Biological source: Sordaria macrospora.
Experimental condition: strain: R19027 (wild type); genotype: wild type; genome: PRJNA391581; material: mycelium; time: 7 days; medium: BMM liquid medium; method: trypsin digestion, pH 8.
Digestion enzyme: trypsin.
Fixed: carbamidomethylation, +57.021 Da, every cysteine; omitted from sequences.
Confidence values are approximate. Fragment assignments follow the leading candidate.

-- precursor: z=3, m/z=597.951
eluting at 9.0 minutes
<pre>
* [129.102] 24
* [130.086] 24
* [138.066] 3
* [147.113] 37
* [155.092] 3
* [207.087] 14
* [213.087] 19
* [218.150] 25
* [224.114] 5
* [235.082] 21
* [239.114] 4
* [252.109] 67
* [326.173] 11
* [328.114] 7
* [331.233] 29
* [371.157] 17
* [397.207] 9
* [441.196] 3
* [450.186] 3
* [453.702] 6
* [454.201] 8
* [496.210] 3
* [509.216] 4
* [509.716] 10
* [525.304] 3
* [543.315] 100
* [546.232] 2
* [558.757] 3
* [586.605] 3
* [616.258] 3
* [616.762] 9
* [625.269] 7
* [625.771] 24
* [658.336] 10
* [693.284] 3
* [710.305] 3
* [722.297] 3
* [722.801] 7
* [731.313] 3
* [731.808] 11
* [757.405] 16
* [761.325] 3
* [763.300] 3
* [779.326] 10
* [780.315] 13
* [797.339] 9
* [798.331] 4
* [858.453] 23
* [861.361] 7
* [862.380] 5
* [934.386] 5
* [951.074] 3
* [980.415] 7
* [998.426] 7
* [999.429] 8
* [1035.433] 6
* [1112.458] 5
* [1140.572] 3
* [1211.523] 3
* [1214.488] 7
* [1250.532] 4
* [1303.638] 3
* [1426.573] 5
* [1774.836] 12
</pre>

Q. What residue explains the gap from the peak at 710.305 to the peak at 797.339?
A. A difference of 87.034 is observed; it matches serine (S), residue mass 87.032.

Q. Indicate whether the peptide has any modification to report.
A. No.

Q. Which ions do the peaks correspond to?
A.
129.102	y1-H2O
130.086	y1-NH3
147.113	y1
213.087	int. DP
218.150	y2
224.114	a2
235.082	b2-NH3
239.114	int. HT
252.109	b2
326.173	int. PDL
328.114	int. DPD
331.233	y3
371.157	b3-H2O
397.207	int. PDLA
441.196	int. DPDL
509.216	b9-H2O++
509.716	b9-NH3++
525.304	y5-H2O
543.315	y5
558.757	b10-H2O++
616.258	b11-H2O++
616.762	b11-NH3++
625.269	b11++
658.336	y6
693.284	b6-NH3
710.305	b6
722.297	b13-H2O++
722.801	b13-NH3++
731.313	b13++
757.405	y7
779.326	b7-H2O
780.315	b7-NH3
797.339	b7
858.453	y8
934.386	b8
1035.433	b9

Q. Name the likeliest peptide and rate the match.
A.
* HNHTYGSHTVDPDLAK | 99%

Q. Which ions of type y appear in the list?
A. y1, y2, y3, y5, y6, y7 and y8.

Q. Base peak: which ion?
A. m/z 543.315 is y5: the last 5 residues (PDLAK), charge 1+.

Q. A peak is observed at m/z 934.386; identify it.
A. m/z 934.386 is labelled b8, which refers to the first 8 residues (HNHTYGSH), charge 1+.